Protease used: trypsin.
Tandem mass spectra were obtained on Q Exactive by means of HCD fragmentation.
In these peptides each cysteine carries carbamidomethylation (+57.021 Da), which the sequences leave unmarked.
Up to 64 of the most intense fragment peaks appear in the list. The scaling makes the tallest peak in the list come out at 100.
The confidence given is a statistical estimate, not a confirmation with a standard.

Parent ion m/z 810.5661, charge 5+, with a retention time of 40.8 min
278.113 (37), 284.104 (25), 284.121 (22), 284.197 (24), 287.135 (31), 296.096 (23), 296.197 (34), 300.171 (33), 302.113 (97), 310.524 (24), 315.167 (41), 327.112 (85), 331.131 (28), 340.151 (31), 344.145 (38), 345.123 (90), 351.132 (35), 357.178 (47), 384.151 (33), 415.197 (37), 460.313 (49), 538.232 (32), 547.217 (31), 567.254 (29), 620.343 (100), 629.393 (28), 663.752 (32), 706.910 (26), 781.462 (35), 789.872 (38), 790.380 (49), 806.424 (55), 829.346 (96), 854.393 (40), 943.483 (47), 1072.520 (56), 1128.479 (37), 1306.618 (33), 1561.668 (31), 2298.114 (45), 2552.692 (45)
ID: AQSSCHDKVDWLDDPCSLNIESANYAEHWCSLLK (fairly high)
Modified residues: only the fixed ones
Molecular formula: C173H258N48O59S3
Theoretical neutral mass: 4047.7826 Da
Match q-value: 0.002
Identified fragments: 287.135 [b3], 315.167 [y7^3], 327.112 [internal PCS-H2O], 344.145 [internal LDD], 345.123 [internal PCS], 357.178 [internal NIE], 415.197 [internal DWL], 460.313 [y4], 620.343 [y5], 789.872 [y13^2], 790.380 [y13^2 M+1], 806.424 [y6], 829.346 [b14^2], 854.393 [y14^2], 943.483 [y7], 1072.520 [y8], 1128.479 [b10], 1306.618 [y10]